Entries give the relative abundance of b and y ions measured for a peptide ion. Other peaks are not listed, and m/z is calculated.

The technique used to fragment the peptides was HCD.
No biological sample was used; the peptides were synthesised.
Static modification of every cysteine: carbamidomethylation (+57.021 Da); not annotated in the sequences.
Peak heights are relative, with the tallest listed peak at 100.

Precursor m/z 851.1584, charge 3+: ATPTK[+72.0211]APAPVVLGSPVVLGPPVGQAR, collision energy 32
m/z 173.092, Int. 19 "b2"
m/z 175.119, Int. 20 "y1"
m/z 270.145, Int. 4 "b3"
m/z 286.158, Int. 10 "b5++"
m/z 362.709, Int. 35 "y7++"
m/z 370.203, Int. 4 "b7++"
m/z 431.236, Int. 2 "y4"
m/z 454.248, Int. 4 "b9++"
m/z 553.316, Int. 19 "b11++"
m/z 571.309, Int. 17 "b5"
m/z 609.858, Int. 8 "b12++"
m/z 627.357, Int. 7 "y6"
m/z 642.346, Int. 11 "b6"
m/z 724.410, Int. 94 "y7"
m/z 739.398, Int. 4 "b7"
m/z 781.432, Int. 100 "y8"
m/z 810.436, Int. 9 "b8"
m/z 894.516, Int. 30 "y9"
m/z 907.488, Int. 3 "b9"
m/z 993.584, Int. 26 "y10"
m/z 1006.557, Int. 11 "b10"
m/z 1189.705, Int. 22 "y12"
m/z 1218.709, Int. 11 "b12"
m/z 1333.759, Int. 17 "y14"
m/z 1362.763, Int. 23 "b14"

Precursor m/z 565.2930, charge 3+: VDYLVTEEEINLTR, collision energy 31
m/z 175.119, Int. 66 "y1"
m/z 215.103, Int. 10 "b2"
m/z 252.150, Int. 1 "y4++"
m/z 276.167, Int. 31 "y2"
m/z 378.166, Int. 41 "b3"
m/z 389.251, Int. 42 "y3"
m/z 491.250, Int. 45 "b4"
m/z 503.294, Int. 100 "y4"
m/z 590.318, Int. 28 "b5"
m/z 602.314, Int. 22 "y10++"
m/z 616.378, Int. 68 "y5"
m/z 745.420, Int. 63 "y6"
m/z 797.902, Int. 11 "y13++"
m/z 820.409, Int. 20 "b7"
m/z 874.463, Int. 29 "y7"
m/z 1003.505, Int. 4 "y8"
m/z 1104.553, Int. 5 "y9"
m/z 1203.622, Int. 3 "y10"

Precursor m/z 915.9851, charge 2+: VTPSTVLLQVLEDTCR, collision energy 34
m/z 175.119, Int. 20 "y1"
m/z 201.123, Int. 13 "b2"
m/z 298.176, Int. 4 "b3"
m/z 335.150, Int. 5 "y2"
m/z 385.208, Int. 30 "b4"
m/z 436.197, Int. 38 "y3"
m/z 486.256, Int. 6 "b5"
m/z 551.224, Int. 20 "y4"
m/z 585.324, Int. 2 "b6"
m/z 680.267, Int. 28 "y5"
m/z 698.408, Int. 3 "b7"
m/z 793.351, Int. 54 "y6"
m/z 811.492, Int. 3 "b8"
m/z 815.927, Int. 3 "y14++"
m/z 892.419, Int. 59 "y7"
m/z 1020.478, Int. 78 "y8"
m/z 1133.562, Int. 93 "y9"
m/z 1246.646, Int. 100 "y10"
m/z 1345.714, Int. 33 "y11"
m/z 1446.762, Int. 13 "y12"
m/z 1533.794, Int. 14 "y13"
m/z 1630.847, Int. 24 "y14"

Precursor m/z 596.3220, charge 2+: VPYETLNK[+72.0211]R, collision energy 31
m/z 175.119, Int. 100 "y1"
m/z 197.128, Int. 17 "b2"
m/z 360.192, Int. 4 "b3"
m/z 375.235, Int. 3 "y2"
m/z 489.278, Int. 22 "y3"
m/z 498.261, Int. 7 "y7++"
m/z 546.788, Int. 67 "y8++"
m/z 602.362, Int. 9 "y4"
m/z 703.410, Int. 36 "y5"
m/z 817.409, Int. 1 "b7"
m/z 832.452, Int. 43 "y6"
m/z 995.516, Int. 56 "y7"
m/z 1017.525, Int. 11 "b8"
m/z 1092.568, Int. 13 "y8"

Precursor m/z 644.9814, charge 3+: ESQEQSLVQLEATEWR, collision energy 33
m/z 175.119, Int. 79 "y1"
m/z 217.082, Int. 13 "b2"
m/z 345.140, Int. 11 "b3"
m/z 361.198, Int. 51 "y2"
m/z 490.241, Int. 13 "y3"
m/z 591.289, Int. 33 "y4"
m/z 662.326, Int. 91 "y5"
m/z 689.274, Int. 15 "b6"
m/z 791.368, Int. 100 "y6"
m/z 802.358, Int. 15 "b7"
m/z 904.452, Int. 74 "y7"
m/z 1032.511, Int. 50 "y8"

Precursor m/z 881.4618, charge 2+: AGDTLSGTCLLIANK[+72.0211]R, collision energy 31
m/z 129.066, Int. 4 "b2"
m/z 175.119, Int. 16 "y1"
m/z 244.093, Int. 4 "b3"
m/z 345.140, Int. 4 "b4"
m/z 458.225, Int. 4 "b5"
m/z 489.278, Int. 2 "y3"
m/z 545.257, Int. 2 "b6"
m/z 560.315, Int. 11 "y4"
m/z 609.337, Int. 1 "y10++"
m/z 673.399, Int. 7 "y5"
m/z 703.326, Int. 1 "b8"
m/z 759.919, Int. 1 "y13++"
m/z 786.483, Int. 7 "y6"
m/z 845.943, Int. 100 "y15++"
m/z 863.356, Int. 1 "b9"
m/z 899.567, Int. 3 "y7"
m/z 1160.646, Int. 1 "y9"
m/z 1217.667, Int. 3 "y10"
m/z 1273.646, Int. 1 "b13"
m/z 1387.689, Int. 1 "b14"
m/z 1417.783, Int. 1 "y12"

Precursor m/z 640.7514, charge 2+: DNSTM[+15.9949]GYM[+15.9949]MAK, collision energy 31
m/z 147.113, Int. 41 "y1"
m/z 218.150, Int. 29 "y2"
m/z 230.077, Int. 100 "b2"
m/z 317.109, Int. 15 "b3"
m/z 330.148, Int. 22 "y5++"
m/z 349.190, Int. 22 "y3"
m/z 358.659, Int. 5 "y6++"
m/z 432.177, Int. 22 "y7++"
m/z 496.226, Int. 20 "y4"
m/z 622.214, Int. 3 "b6"
m/z 659.289, Int. 10 "y5"
m/z 716.311, Int. 59 "y6"
m/z 863.346, Int. 28 "y7"
m/z 964.394, Int. 18 "y8"
m/z 1051.426, Int. 8 "y9"

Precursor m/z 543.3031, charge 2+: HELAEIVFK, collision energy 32
m/z 147.113, Int. 100 "y1"
m/z 226.119, Int. 7 "b4++"
m/z 267.109, Int. 47 "b2"
m/z 290.640, Int. 5 "b5++"
m/z 294.181, Int. 63 "y2"
m/z 318.192, Int. 1 "y5++"
m/z 347.182, Int. 4 "b6++"
m/z 380.193, Int. 12 "b3"
m/z 393.250, Int. 16 "y3"
m/z 396.716, Int. 1 "b7++"
m/z 451.230, Int. 11 "b4"
m/z 506.334, Int. 7 "y4"
m/z 580.273, Int. 33 "b5"
m/z 635.376, Int. 5 "y5"
m/z 693.357, Int. 42 "b6"
m/z 706.413, Int. 11 "y6"
m/z 792.425, Int. 29 "b7"
m/z 819.497, Int. 24 "y7"
m/z 939.493, Int. 1 "b8"
m/z 948.540, Int. 24 "y8"

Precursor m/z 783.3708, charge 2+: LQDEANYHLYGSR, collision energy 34
m/z 175.119, Int. 19 "y1"
m/z 242.150, Int. 24 "b2"
m/z 319.172, Int. 31 "y3"
m/z 357.177, Int. 18 "b3"
m/z 366.693, Int. 4 "y6++"
m/z 448.225, Int. 4 "y7++"
m/z 482.236, Int. 61 "y4"
m/z 486.215, Int. 6 "b8++"
m/z 486.219, Int. 6 "b4"
m/z 505.246, Int. 7 "y8++"
m/z 540.765, Int. 7 "y9++"
m/z 595.320, Int. 44 "y5"
m/z 605.286, Int. 6 "y10++"
m/z 662.799, Int. 7 "y11++"
m/z 726.829, Int. 5 "y12++"
m/z 732.379, Int. 62 "y6"
m/z 895.442, Int. 32 "y7"
m/z 971.422, Int. 9 "b8"
m/z 1009.485, Int. 41 "y8"
m/z 1080.522, Int. 44 "y9"
m/z 1209.565, Int. 27 "y10"
m/z 1247.569, Int. 4 "b10"
m/z 1324.592, Int. 100 "y11"

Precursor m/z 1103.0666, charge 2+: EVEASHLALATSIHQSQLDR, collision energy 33
m/z 175.119, Int. 76 "y1"
m/z 229.118, Int. 9 "b2"
m/z 290.146, Int. 6 "y2"
m/z 358.161, Int. 8 "b3"
m/z 403.230, Int. 18 "y3"
m/z 429.198, Int. 5 "b4"
m/z 516.230, Int. 5 "b5"
m/z 531.289, Int. 6 "y4"
m/z 618.321, Int. 13 "y5"
m/z 653.289, Int. 36 "b6"
m/z 746.379, Int. 17 "y6"
m/z 766.373, Int. 42 "b7"
m/z 837.410, Int. 40 "b8"
m/z 845.455, Int. 16 "y15++"
m/z 883.438, Int. 33 "y7"
m/z 888.971, Int. 5 "y16++"
m/z 924.490, Int. 5 "y17++"
m/z 950.494, Int. 17 "b9"
m/z 989.011, Int. 3 "y18++"
m/z 996.522, Int. 13 "y8"
m/z 1021.531, Int. 11 "b10"
m/z 1038.545, Int. 3 "y19++"
m/z 1083.554, Int. 32 "y9"
m/z 1184.602, Int. 54 "y10"
m/z 1255.639, Int. 79 "y11"
m/z 1368.723, Int. 56 "y12"
m/z 1439.760, Int. 100 "y13"
m/z 1552.844, Int. 53 "y14"
m/z 1689.903, Int. 11 "y15"
m/z 1776.935, Int. 6 "y16"